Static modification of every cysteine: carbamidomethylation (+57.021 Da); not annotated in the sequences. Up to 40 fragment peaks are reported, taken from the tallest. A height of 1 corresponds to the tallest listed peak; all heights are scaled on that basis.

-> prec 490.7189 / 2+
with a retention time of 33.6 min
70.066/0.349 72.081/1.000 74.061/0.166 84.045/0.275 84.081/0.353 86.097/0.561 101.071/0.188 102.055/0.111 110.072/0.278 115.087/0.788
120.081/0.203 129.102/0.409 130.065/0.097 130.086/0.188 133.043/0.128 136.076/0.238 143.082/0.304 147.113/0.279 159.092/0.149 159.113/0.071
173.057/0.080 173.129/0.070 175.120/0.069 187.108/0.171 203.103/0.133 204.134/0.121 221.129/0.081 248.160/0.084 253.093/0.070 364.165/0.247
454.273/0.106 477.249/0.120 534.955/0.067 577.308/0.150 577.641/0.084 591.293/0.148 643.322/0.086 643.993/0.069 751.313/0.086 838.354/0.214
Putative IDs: {"[+43.0058]-VSCNICGK": "firm"}
Modified residues: carbamylation on the N-terminus
Chemical formula: C37H65N13O14S2
Calculated mass: 979.4215 Da
Explained intensity: 60%
Backbone bonds with an ion: 6 of 7
Measured neutral mass: 979.423 Da
Peak labels: {"y1": 147.113, "y2": 204.134, "y3": 364.165, "y4": 477.249, "y5": 591.293, "y7": 838.354, "b1": 143.082, "y1-H2O": 129.102, "y1-NH3": 130.086, "y2-NH3": 187.108, "a1": 115.087, "immonium V": 72.081, "immonium K-NH3": 84.081, "immonium L/I": 86.097, "immonium C(cam)": 133.043}

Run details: The material is from Homo sapiens. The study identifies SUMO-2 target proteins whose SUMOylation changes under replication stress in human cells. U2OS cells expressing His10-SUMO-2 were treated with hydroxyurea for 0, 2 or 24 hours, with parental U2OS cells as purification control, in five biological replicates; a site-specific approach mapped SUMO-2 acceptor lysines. Recorded for this sample: strain: U2OS; treatment: hydroxyurea; time: 24 h; extract: His10-SUMO-2 conjugate purification (denaturing). The proteins had been digested by trypsin. Fragmentation by HCD.